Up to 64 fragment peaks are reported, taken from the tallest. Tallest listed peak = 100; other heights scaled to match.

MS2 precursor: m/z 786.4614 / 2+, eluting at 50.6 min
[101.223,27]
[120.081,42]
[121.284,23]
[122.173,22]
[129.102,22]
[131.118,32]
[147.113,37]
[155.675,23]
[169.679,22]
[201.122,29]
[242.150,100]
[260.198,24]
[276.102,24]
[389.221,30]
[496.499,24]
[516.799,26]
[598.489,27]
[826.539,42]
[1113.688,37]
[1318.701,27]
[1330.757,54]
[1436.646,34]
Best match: IQFAATNPIKEVLK
Reliability: probable
Close rivals: none
PTMs: none | Theoretical neutral mass: 1570.9083 Da | Backbone bonds with an ion: 5 of 13 | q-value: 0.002 | Organism: Clostridioides difficile | Neutral mass: 1570.908 Da
Labelled peaks:
mz,ion
147.113,y1 +K
260.198,y2 +L
826.539,y7
1330.757,y12
242.150,b2 +IQ
389.221,b3 +F
129.102,y1-H2O
120.081,F immonium

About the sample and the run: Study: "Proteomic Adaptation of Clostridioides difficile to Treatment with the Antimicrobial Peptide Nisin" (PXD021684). The specimen is from Clostridioides difficile 630. Conditions of this sample: strain: 630Δerm; genotype: wild type; material: cells; medium: brain heart infusion; treatment: none (control, before nisin); time: 0 min; extract: membrane fraction; method: Q Exactive, top10 DDA. Digest: trypsin. Dissociation method: HCD.